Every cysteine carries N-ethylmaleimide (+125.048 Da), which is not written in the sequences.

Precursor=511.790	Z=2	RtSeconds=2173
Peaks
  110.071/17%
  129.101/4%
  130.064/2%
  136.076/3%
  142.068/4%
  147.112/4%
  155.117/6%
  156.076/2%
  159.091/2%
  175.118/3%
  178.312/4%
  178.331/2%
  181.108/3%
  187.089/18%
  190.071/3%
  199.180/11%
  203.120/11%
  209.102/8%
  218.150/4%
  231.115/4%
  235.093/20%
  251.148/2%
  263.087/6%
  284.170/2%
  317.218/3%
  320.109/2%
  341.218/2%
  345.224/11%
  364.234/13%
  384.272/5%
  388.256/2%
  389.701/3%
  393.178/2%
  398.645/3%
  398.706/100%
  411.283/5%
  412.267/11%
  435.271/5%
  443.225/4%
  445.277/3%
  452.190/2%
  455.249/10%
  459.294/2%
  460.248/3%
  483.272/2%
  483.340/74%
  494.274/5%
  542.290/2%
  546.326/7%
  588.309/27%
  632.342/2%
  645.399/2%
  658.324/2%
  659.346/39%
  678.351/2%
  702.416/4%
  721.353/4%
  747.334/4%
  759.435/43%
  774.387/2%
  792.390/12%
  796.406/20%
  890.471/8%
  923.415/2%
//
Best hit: LIHAGADGLR
P(correct): 99%
Precursor neutral mass: 1021.565 Da; Order not shown by the fragments: G5-A6, G8-L9
Peak labels:
398.706  y8(2+)
659.346  y7
588.309  y6
796.406  y8
110.071  imm. H
364.234  b3
345.224  y3
199.180  a2
455.249  y9(2+)
209.102  internal-HA
435.271  b4
443.225  y4-NH3
389.701  y8-H2O(2+)
175.118  y1
460.248  y4
181.108  internal-HA-CO
251.148  internal-IH
678.351  b7

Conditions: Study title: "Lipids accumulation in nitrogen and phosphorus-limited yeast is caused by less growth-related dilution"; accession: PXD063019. The study covers Yarrowia lipolytica and Rhodotorula toruloides. The sample: strain: IFO0880; material: cells; method: label-free data-dependent acquisition, Orbitrap Fusion Lumos. Enzymatic digestion was performed using trypsin. The peptide ions were fragmented by HCD.